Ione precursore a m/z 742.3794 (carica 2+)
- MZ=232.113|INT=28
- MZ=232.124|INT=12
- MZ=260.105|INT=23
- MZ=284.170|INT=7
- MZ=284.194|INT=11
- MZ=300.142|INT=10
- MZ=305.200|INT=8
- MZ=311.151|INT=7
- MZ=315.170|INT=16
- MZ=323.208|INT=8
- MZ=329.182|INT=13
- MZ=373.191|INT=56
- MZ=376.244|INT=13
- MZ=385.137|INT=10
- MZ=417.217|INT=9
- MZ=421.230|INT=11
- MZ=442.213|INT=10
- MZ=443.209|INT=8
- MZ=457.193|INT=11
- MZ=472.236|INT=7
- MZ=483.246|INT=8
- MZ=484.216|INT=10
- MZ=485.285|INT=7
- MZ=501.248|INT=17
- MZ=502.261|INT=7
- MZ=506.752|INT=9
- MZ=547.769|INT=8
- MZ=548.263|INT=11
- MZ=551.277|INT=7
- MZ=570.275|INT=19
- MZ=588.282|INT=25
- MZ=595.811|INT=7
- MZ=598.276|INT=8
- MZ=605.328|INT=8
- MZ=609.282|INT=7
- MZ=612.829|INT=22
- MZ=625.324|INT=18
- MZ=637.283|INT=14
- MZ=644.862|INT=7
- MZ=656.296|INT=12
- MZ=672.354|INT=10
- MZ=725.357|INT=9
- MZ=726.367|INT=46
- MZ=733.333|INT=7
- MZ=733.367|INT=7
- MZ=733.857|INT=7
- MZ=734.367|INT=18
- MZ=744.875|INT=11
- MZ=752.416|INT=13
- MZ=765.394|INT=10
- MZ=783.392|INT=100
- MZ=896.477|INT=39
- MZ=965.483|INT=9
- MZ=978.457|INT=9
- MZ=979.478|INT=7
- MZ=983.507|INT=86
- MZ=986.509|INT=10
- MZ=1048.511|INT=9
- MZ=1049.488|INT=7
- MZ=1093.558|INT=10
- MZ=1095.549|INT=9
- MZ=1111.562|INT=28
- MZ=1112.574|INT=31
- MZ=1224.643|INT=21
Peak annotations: 284.170 (y(2)), 421.230 (y(3)), 625.324 (y(5)), 726.367 (y(6)), 783.392 (y(7)), 896.477 (y(8)), 983.507 (y(9)), 1111.562 (y(10)), 1224.643 (y(11)), 612.829 (y(11)++), 260.105 (b(2)), 373.191 (b(3)), 501.248 (b(4)), 588.282 (b(5)), 551.277 (y(4)-NH3), 965.483 (y(9)-H2O), 1093.558 (y(10)-H2O), 547.769 (y(10)-NH3++), 483.246 (b(4)-H2O), 484.216 (b(4)-NH3), 570.275 (b(5)-H2O), 232.113 (a(2)), 733.367 (p-H2O++), 733.857 (p-NH3++), 329.182 (int LQS), 1112.574 (y(10) isotope)
Sequence: C[Carbamidomethyl]VLQSIGTGFHHK, firm, 99%
Modifications: carbamidomethylation on C1
Formula: C65H102N20O18S
Theoretical neutral mass: 1482.7402 Da
Matched intensity: 64%
Precursor neutral mass: 1482.744 Da

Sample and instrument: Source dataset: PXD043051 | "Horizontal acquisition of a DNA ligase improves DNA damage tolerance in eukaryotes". The sample originates from Adineta vaga. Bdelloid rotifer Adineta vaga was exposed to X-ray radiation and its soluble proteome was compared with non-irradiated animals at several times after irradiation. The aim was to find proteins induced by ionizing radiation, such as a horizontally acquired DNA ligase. Soluble protein extraction by Dounce lysis, dialysis, FASP tryptic digestion, nanoUHPLC (C18 25 cm) on timsTOF Pro (Bruker) nanoLC-MS/MS. The sample: material: whole animal soluble protein extract. The proteins were cleaved with trypsin. Run on timsTOF Pro.